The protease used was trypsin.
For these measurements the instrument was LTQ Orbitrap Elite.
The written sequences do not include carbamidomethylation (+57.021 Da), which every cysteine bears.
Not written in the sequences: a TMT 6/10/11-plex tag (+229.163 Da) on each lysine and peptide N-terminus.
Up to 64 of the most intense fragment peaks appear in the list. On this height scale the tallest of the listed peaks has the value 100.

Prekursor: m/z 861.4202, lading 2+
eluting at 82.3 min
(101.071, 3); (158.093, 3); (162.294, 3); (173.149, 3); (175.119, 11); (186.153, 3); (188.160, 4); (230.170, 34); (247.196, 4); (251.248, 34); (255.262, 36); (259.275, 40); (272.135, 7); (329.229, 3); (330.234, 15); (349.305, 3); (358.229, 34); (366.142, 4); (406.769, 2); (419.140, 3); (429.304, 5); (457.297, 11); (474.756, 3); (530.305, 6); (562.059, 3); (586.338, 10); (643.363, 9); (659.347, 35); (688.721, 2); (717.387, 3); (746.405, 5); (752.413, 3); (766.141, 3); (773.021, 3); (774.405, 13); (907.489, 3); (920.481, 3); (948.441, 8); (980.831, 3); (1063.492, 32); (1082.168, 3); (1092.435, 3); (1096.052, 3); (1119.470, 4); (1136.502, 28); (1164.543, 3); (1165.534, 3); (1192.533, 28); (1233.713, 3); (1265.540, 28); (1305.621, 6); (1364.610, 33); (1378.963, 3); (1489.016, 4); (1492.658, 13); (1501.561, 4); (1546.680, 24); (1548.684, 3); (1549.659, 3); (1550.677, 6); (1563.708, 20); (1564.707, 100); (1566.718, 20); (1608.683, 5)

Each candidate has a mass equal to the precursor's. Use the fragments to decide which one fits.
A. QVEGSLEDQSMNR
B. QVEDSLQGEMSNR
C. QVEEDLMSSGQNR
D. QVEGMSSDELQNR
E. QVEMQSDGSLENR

Candidate D, QVEGMSSDELQNR.

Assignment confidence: confident
Fragment assignments:
101.07  Q immonium
158.09  y1-NH3
175.12  y1
230.17  whole tag
272.14  y2-NH3
330.23  a1
358.23  b1
419.14  int. SSDE
429.30  a2
457.30  b2
530.31  y4
586.34  b3
643.36  b4
659.35  y5
746.41  a5
774.41  b5
948.44  y8
1063.49  b8
1119.47  y10-NH3
1136.50  y10
1164.54  a9
1192.53  b9
1265.54  y11
1305.62  b10
1364.61  y12